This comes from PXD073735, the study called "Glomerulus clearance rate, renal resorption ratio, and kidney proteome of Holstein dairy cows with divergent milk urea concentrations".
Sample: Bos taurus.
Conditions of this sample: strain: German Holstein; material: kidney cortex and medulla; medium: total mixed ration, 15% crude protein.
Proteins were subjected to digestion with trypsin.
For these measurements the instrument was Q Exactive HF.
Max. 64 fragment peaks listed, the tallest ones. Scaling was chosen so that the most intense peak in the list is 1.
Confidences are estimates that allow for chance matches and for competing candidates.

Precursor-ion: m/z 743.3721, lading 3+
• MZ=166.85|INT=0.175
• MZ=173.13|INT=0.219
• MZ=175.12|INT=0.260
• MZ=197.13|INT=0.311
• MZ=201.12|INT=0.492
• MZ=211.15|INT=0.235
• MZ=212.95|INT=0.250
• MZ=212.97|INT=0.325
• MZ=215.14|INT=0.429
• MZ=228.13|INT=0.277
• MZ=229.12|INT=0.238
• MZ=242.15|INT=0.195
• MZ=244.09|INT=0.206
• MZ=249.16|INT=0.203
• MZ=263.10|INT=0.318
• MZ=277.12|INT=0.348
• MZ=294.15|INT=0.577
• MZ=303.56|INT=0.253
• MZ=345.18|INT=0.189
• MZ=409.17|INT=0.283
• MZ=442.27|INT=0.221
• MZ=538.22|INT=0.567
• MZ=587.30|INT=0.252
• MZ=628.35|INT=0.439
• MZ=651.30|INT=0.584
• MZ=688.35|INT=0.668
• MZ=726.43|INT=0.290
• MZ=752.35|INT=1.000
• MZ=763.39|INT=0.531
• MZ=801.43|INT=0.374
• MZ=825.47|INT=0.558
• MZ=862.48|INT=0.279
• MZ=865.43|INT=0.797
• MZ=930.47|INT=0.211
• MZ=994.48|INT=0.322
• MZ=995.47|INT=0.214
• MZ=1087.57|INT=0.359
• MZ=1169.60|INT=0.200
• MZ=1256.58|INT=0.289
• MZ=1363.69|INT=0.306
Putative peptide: IKENIQVFDFELTLEDM[Oxidation]K
How sure: 90%
Lower-ranked matches: none close
Precursor mass error: -6.2 ppm; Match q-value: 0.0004; From protein: NADP-dependent oxidoreductase domain-containing protein (LOC527068, M0QW04); Species: Bos taurus
Assignments: y6+ (752.35), y7+ (865.43), y6-CH4SO+ (688.35), y5+ (651.30), y2+ (294.15), y4+ (538.22), b7+ (825.47), internal LT (215.14), y7-CH4SO+ (801.43), b9+ (1087.57), y2-NH3+ (277.12), y8+ (994.48), internal FD (263.10), internal LT-H2O (197.13), b11+ (1363.69), b6+ (726.43), y10+ (1256.58), y3+ (409.17), y8-CH4SO+ (930.47), internal EN (244.09), internal IQ (242.15), y3-CH4SO+ (345.18)